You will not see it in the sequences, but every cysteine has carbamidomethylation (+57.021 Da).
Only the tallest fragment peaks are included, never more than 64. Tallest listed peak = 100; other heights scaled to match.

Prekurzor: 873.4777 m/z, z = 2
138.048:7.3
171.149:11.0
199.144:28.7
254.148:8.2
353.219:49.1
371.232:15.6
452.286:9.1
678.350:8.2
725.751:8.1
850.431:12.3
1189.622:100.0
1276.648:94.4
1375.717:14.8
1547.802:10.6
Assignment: VVATVSPEIATGSYPVR
Chance of being right: 0.90
Modifications: none
Chemical formula: C78H128N20O25
Monoisotopic mass: 1744.9359 Da
Mass error: +2.8 ppm
Matched intensity: 94%
Cleavages seen: 7 of 16
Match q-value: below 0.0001
Protein: TNT domain-containing protein (RAM_04180, A0A9R0U693)
Species: Amycolatopsis mediterranei
Explained peaks:
171.149,a2
199.144,b2
353.219,b4-H2O
371.232,b4
452.286,b5-H2O
678.350,y6
850.431,y8
1189.622,y11
1276.648,y12
1375.717,b14
1547.802,y15

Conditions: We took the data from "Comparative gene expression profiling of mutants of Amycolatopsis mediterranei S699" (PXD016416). The analysed material came from Amycolatopsis mediterranei S699. Enzymatic digestion was performed using trypsin. Tandem mass spectra were obtained on Q Exactive.